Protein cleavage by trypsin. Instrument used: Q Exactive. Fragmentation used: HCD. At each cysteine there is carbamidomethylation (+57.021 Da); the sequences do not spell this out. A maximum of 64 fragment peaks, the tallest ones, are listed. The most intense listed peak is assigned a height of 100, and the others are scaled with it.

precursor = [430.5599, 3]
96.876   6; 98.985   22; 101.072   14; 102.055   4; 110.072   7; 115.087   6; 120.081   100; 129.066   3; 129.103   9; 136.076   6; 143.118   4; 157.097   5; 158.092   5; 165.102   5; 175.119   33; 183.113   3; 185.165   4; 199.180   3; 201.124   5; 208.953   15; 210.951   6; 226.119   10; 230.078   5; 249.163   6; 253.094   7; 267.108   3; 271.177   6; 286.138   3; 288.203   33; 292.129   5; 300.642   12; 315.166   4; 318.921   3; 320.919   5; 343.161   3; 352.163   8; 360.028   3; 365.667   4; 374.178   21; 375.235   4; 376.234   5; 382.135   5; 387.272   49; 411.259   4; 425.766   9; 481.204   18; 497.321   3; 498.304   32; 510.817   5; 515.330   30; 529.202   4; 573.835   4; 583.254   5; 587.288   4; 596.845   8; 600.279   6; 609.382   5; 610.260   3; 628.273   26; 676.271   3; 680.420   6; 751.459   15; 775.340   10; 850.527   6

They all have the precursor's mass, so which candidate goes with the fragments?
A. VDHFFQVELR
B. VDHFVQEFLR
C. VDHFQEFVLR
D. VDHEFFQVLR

(D)
Matched b and y ions: 3 for A, 3 for B, 4 for C and 8 for D.

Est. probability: 99%
Annotated peaks: 175.119 = y1; 288.203 = y2; 387.272 = y3; 515.330 = y4; 352.163 = b3; 481.204 = b4; 628.273 = b5; 775.340 = b6; 158.092 = y1-NH3; 271.177 = y2-NH3; 497.321 = y4-H2O; 498.304 = y4-NH3; 587.288 = y9-NH3 2+; 610.260 = b5-H2O; 600.279 = a5; 253.094 = DH internal; 267.108 = HE internal; 382.135 = DHE internal; 529.202 = DHEF internal; 101.072 = Imm-Q; 102.055 = Imm-E; 110.072 = Imm-H; 120.081 = Imm-F